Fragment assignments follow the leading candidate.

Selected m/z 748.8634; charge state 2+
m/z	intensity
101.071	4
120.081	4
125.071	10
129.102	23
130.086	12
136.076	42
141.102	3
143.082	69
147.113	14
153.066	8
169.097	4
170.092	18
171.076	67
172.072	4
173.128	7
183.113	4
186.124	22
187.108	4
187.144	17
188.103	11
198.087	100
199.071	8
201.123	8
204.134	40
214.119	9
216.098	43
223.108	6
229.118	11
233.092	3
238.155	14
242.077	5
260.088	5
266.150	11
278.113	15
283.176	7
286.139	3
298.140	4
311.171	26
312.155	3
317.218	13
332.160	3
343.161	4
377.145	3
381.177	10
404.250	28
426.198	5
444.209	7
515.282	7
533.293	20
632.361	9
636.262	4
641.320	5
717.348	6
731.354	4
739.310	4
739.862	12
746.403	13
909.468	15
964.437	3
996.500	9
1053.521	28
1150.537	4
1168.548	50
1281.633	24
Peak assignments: 147.113 [y1+], 204.134 [y2+], 317.218 [y3+], 404.250 [y4+], 533.293 [y5+], 632.361 [y6+], 746.403 [y7+], 909.468 [y8+], 996.500 [y9+], 1053.521 [y10+], 1168.548 [y11+], 1281.633 [y12+], 641.320 [y12++], 216.098 [b2+], 444.209 [b4+], 964.437 [b9+], 129.102 [y1-H2O+], 130.086 [y1-NH3+], 186.124 [y2-H2O+], 187.108 [y2-NH3+], 515.282 [y5-H2O+], 1150.537 [y11-H2O+], 198.087 [b2-H2O+], 311.171 [b3-H2O+], 426.198 [b4-H2O+], 188.103 [a2+], 739.862 [p-H2O++], 173.128 [int SL-CO], 183.113 [int SL-H2O], 201.123 [int SL], 214.119 [int NV], 229.118 [int ID], 242.077 [int DGS-H2O], 260.088 [int DGS], 278.113 [int YN], 286.139 [int IDG], 343.161 [int NVE], 136.076 [immonium Y]
Rank 1: (cam)-GTIDGSYNVESLGK, 60%
Precursor neutral mass: 1495.712 Da

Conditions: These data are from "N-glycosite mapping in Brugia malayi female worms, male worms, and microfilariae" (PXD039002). The sample comes from Brugia malayi. The sample: material: microfilariae; time: microfilariae; treatment: PNGase F deglycosylation in 18O water; extract: total tryptic peptides (no enrichment). Protease: trypsin. Recorded with HCD fragmentation (instrument: Q Exactive).